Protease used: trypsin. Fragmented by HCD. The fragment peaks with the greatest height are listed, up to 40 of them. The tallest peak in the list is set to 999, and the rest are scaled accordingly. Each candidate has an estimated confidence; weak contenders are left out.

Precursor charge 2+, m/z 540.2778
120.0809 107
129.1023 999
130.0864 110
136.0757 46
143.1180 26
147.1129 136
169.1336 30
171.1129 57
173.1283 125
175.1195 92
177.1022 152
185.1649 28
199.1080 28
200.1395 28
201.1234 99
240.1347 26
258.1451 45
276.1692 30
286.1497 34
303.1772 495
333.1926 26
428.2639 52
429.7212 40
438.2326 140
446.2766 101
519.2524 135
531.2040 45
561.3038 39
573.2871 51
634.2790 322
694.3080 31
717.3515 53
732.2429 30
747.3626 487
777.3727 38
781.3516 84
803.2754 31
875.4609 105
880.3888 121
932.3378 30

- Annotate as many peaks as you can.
  y1 +R (175.1195), y2 +Q (303.1772), y4 +TD (519.2524), y5 +D (634.2790), y6 +L (747.3626), y7 +K (875.4609), y7++ (438.2326), b3 +GFK (333.1926), b4 +L (446.2766), b5 +D (561.3038), b7 +TD (777.3727), y2-NH3 (286.1497), y7-NH3++ (429.7212), b4-H2O (428.2639), a2 (177.1022), internal FK (276.1692), imm F (120.0809)

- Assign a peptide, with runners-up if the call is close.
  * GFKLDTDQR	99%

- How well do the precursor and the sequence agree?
  The theoretical m/z is 540.2776, which gives an error of +0.3 ppm.

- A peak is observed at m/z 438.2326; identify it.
  Ion y7++ is the peak at m/z 438.2326: the last 7 residues (KLDTDQR), charge 2+.

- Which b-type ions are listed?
  b3, b4, b5 and b7.